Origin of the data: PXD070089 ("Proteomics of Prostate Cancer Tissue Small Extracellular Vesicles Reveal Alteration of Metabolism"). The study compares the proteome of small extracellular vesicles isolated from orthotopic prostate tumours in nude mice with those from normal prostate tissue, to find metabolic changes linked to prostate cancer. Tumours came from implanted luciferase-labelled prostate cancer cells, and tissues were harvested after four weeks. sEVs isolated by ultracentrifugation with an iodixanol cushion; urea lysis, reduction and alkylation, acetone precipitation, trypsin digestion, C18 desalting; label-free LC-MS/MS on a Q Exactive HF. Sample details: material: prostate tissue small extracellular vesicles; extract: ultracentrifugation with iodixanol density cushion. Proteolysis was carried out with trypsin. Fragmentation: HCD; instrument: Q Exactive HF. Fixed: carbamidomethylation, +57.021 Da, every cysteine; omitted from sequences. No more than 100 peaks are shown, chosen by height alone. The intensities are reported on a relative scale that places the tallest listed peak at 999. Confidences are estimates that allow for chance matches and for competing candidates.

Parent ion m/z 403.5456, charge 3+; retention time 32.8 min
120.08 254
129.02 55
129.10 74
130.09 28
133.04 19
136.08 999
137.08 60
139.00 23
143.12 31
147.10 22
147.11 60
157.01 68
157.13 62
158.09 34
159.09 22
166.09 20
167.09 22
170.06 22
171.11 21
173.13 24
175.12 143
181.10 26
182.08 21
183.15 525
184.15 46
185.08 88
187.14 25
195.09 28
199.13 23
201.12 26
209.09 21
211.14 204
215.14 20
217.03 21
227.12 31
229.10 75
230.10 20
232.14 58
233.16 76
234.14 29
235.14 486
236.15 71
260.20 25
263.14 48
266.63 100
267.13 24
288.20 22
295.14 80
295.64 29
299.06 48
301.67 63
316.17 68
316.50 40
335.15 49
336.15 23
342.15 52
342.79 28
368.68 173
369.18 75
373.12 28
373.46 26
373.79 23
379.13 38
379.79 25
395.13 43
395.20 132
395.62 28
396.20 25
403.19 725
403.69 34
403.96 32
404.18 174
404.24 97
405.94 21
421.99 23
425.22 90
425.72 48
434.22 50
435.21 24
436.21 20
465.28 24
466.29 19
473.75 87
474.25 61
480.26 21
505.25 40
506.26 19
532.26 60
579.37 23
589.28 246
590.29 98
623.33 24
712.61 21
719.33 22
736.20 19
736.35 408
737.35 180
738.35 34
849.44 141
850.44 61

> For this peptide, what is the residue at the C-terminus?
R, that is, arginine.

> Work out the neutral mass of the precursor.
Neutral mass = 3 × (m/z − 1.00728) = 1207.615 Da.

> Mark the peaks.
175.12 is y(1) +R, 232.14 is y(2) +G, 395.20 is y(3) +Y, 532.26 is y(4) +H, 266.63 is y(4)^2+, 589.28 is y(5) +G, 295.14 is y(5)^2+, 736.35 is y(6) +F, 368.68 is y(6)^2+, 849.44 is y(7) +L, 425.22 is y(7)^2+, 473.75 is y(8)^2+ +P, 316.17 is y(8)^3+, 263.14 is b(2) +VY, 158.09 is y(1)-17, 719.33 is y(6)-17, 235.14 is a(2), 167.09 is GH-28 internal, 183.15 is PL-28 internal, 195.09 is GH internal, 211.14 is PL internal, 342.15 is FGH internal, 120.08 is imm. F, 136.08 is imm. Y, 137.08 is imm. Y isotope, 184.15 is PL-28 internal isotope, 236.15 is a(2) isotope, 267.13 is y(4)^2+ isotope, 295.64 is y(5)^2+ isotope, 316.50 is y(8)^3+ isotope, 369.18 is y(6)^2+ isotope, 396.20 is y(3) isotope, 425.72 is y(7)^2+ isotope, 474.25 is y(8)^2+ isotope, 590.29 is y(5) isotope, 737.35 is y(6) isotope, 738.35 is y(6) 2nd isotope, 850.44 is y(7) isotope

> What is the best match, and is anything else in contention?
VYPLFGHYGR
Est. probability: 0.99